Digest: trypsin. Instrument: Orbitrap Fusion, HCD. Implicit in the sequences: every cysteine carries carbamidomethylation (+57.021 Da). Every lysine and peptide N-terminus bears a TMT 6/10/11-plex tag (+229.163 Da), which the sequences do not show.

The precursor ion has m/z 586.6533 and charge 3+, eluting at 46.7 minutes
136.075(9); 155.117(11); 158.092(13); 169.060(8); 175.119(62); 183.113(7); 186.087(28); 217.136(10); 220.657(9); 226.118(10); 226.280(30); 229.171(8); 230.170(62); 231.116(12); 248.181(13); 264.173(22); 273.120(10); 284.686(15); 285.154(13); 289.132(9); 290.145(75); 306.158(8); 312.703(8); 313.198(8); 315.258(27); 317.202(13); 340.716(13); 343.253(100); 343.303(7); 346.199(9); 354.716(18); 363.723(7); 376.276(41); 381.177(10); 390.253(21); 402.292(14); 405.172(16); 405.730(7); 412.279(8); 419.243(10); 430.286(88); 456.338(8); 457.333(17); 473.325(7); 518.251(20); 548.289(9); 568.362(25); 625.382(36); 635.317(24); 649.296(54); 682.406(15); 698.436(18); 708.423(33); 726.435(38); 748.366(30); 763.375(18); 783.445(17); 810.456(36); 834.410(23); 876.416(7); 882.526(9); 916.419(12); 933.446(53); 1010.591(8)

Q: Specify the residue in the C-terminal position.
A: R, arginine.

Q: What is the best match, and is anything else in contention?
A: IPQGTVGQVMLDDR 99%

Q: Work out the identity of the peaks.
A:
343.253	b1
290.145	y2
175.119	y1
230.170	intact tag
649.296	y5
933.446	y8
726.435	b5
625.382	b4
708.423	b5-H2O
748.366	y6
186.087	internal QG
315.258	a1
568.362	b3
518.251	y4
698.436	a5
405.172	y3
285.154	internal VGQ
158.092	y1-NH3
916.419	y8-NH3
231.116	internal VM
226.118	internal PQ
273.120	y2-NH3
882.526	b7
1010.591	b8
876.416	y7

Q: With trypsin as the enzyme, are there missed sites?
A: None were missed.

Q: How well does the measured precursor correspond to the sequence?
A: The calculated m/z is 586.6521, so the error is +2.1 ppm.